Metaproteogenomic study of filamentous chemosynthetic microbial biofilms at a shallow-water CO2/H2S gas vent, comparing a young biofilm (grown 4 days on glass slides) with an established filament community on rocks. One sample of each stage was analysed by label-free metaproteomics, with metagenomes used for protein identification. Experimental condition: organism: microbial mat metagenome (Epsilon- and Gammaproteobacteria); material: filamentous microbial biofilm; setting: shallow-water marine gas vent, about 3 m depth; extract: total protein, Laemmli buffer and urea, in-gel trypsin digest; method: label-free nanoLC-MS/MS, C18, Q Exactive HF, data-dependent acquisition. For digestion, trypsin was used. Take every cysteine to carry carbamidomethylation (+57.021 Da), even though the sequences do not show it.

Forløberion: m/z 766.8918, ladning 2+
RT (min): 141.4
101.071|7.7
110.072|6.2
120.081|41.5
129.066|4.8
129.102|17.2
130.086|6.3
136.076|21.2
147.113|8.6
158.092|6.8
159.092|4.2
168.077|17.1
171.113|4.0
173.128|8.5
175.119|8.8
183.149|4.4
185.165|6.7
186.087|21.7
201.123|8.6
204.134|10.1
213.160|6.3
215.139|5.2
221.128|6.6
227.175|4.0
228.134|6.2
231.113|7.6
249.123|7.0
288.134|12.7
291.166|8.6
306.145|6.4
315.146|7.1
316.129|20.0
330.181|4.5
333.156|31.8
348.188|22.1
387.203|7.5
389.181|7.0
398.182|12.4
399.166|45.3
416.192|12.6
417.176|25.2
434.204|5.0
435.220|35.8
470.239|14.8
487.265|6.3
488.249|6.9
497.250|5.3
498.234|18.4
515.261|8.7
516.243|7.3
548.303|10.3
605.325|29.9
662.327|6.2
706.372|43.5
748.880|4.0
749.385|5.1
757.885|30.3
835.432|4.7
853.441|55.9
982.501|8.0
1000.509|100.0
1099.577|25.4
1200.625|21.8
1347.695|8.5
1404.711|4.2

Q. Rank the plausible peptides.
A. QGFTVFFTGLSGSGK [0.99]

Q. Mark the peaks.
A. 147.113 y1 +K, 204.134 y2 +G, 291.166 y3 +S, 348.188 y4 +G, 435.220 y5 +S, 548.303 y6 +L, 605.325 y7 +G, 706.372 y8 +T, 853.441 y9 +F, 1000.509 y10 +F, 1099.577 y11 +V, 1200.625 y12 +T, 1347.695 y13 +F, 1404.711 y14 +G, 186.087 b2 +QG, 333.156 b3 +F, 434.204 b4 +T, 129.102 y1-H2O, 130.086 y1-NH3, 835.432 y9-H2O, 982.501 y10-H2O, 168.077 b2-H2O, 315.146 b3-H2O, 316.129 b3-NH3, 416.192 b4-H2O, 417.176 b4-NH3, 515.261 b5-H2O, 516.243 b5-NH3, 662.327 b6-H2O, 101.071 a1, 158.092 a2, 757.885 precursor-H2O²⁺, 171.113 int GL, 173.128 int TV-CO, 201.123 int TV, 221.128 int FT-CO, 231.113 int FT-H2O, 249.123 int FT, 288.134 int GFT-H2O, 306.145 int GFT, 120.081 immonium F

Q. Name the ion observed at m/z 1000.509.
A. The peak at m/z 1000.509 belongs to y10, i.e. the last 10 residues (FFTGLSGSGK), charge 1+.

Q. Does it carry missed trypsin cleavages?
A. No.